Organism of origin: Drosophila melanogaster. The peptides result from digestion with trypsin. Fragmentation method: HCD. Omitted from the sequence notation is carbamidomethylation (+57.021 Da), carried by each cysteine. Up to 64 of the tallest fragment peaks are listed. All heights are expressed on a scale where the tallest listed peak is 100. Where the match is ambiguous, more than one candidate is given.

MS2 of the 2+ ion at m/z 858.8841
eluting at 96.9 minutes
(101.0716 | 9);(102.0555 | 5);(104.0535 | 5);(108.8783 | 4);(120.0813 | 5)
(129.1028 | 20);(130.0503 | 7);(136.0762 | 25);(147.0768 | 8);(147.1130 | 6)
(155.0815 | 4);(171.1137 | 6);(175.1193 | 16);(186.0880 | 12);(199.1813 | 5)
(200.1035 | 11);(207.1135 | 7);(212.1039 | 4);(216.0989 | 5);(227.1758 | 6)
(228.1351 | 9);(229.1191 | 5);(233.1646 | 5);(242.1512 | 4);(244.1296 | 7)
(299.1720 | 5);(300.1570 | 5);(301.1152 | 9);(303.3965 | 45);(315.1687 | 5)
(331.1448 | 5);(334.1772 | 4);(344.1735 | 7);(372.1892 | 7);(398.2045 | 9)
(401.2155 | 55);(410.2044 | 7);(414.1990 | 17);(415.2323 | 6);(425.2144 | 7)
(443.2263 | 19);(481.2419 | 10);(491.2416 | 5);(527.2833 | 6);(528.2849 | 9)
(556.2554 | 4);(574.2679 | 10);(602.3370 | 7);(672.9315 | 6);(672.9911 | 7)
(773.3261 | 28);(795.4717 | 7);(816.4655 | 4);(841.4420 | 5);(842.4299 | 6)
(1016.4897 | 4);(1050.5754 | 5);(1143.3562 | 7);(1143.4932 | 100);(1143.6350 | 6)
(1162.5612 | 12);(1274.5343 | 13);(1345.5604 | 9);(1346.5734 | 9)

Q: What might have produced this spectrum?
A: {"SGVQAMPSWPCDPER": "99%"}

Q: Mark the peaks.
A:
mz,ion
175.1193,y1 +R
401.2155,y3 +PE
773.3261,y6 +PCD
1143.4932,y9 +PSW
1274.5343,y10 +M
1345.5604,y11 +A
244.1296,b3 +SGV
372.1892,b4 +Q
443.2263,b5 +A
574.2679,b6 +M
425.2144,b5-H2O
556.2554,b6-H2O
415.2323,a5
200.1035,QA internal
228.1351,VQ internal
299.1720,VQA internal
331.1448,QAM internal
101.0716,imm Q
102.0555,imm E
104.0535,imm M
1346.5734,y11 isotope

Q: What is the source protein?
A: Phosphoenolpyruvate carboxykinase [GTP] (Pepck2, Q7JXB5), residues 220 to 234.